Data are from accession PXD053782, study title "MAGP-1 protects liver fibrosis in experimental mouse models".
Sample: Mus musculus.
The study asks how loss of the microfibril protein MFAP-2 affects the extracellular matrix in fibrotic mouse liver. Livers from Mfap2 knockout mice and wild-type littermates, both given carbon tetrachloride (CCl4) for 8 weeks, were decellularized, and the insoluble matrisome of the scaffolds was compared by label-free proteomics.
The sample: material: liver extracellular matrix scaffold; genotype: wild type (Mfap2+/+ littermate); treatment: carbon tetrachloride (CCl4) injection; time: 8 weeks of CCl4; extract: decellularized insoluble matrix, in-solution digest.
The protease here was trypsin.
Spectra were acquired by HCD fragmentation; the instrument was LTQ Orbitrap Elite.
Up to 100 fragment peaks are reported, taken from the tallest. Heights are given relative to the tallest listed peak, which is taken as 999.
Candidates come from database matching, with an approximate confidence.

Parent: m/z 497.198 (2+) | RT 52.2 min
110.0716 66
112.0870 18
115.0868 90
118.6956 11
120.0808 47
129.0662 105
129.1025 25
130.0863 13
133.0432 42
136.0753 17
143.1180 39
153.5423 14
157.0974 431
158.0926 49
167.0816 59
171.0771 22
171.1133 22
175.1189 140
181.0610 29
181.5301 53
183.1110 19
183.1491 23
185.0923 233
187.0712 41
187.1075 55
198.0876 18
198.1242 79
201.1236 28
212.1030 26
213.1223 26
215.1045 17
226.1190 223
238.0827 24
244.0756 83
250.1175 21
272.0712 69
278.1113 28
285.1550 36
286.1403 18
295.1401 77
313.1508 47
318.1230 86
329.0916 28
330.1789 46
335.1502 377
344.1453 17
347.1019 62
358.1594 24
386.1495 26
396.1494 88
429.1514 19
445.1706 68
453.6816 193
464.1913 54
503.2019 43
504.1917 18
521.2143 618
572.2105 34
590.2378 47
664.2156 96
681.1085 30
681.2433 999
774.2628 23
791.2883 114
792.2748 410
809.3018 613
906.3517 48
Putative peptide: SPQC(+57.02)GEC(+57.02)R, 99%
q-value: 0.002; Source protein: Alcohol dehydrogenase 1 (Adh1, P00329); Location: 95-102; Neutral mass: 992.381 Da; Termini: one end was not made by the enzyme
Peak labels: 112.0870 [immonium R-NH3]; 133.0432 [immonium C(cam)]; 157.0974 [a2]; 158.0926 [y1-NH3]; 167.0816 [b2-H2O]; 175.1189 [y1]; 185.0923 [b2]; 187.0712 [internal GE]; 198.1242 [internal PQ-CO]; 226.1190 [internal PQ]; 285.1550 [a3]; 295.1401 [b3-H2O]; 313.1508 [b3]; 318.1230 [y2-NH3]; 329.0916 [internal C(+57.02)GE-H2O]; 335.1502 [y2]; 347.1019 [internal C(+57.02)GE]; 386.1495 [internal PQC(+57.02)]; 396.1494 [y6-H2O++]; 445.1706 [y7-NH3++]; 453.6816 [y7++]; 464.1913 [y3]; 503.2019 [y4-H2O]; 504.1917 [y4-NH3]; 521.2143 [y4]; 572.2105 [internal PQC(+57.02)GE]; 664.2156 [y5-NH3]; 681.2433 [y5]; 791.2883 [y6-H2O]; 792.2748 [y6-NH3]; 809.3018 [y6]; 906.3517 [y7]